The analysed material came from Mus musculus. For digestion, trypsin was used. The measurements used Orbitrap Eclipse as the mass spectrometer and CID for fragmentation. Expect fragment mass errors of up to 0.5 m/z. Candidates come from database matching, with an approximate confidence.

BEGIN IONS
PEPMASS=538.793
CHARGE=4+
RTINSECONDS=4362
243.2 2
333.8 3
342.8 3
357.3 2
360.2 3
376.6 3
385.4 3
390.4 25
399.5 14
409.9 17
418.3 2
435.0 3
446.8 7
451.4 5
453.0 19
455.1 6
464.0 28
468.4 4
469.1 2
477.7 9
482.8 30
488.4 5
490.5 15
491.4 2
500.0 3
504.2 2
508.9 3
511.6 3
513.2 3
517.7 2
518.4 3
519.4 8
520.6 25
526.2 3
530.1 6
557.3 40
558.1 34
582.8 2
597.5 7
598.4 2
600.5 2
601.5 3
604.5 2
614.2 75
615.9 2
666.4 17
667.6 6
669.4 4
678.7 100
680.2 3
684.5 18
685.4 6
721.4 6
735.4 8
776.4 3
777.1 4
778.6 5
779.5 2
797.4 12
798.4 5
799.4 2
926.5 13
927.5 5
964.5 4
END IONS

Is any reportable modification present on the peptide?
Yes. Modification(s): a TMTpro tag on the N-terminus and carbamidomethylation on C7.

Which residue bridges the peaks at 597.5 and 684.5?
The spacing comes out at 87.0. That corresponds to serine (S), residue mass 87.0.

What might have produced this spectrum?
(+304.21)-YESLELC(+57.02)RPVLQQGR (0.99)

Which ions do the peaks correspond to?
360.2 [y3]; 399.5 [y7++]; 409.9 [y10+++]; 464.0 [b5++]; 468.4 [b1]; 477.7 [y8++]; 488.4 [y4]; 490.5 [y12+++]; 519.4 [y13+++]; 557.3 [y9++]; 597.5 [b2]; 598.4 [b2 M+1]; 614.2 [y10++]; 666.4 [b3-H2O]; 667.6 [b3-H2O M+1]; 678.7 [y11++ or b8++]; 684.5 [b3]; 685.4 [b3 M+1]; 776.4 [b10++]; 797.4 [y7 or b4]; 926.5 [b5]; 927.5 [b5 M+1]

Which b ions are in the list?
b1, b2, b3, b5 and b10.

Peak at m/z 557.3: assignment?
Peak at m/z 557.3, assigned y9++: the last 9 residues (CRPVLQQGR), charge 2+.

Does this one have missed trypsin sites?
No.

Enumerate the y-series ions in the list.
y3, y4, y7, y8, y9, y10, y12 and y13.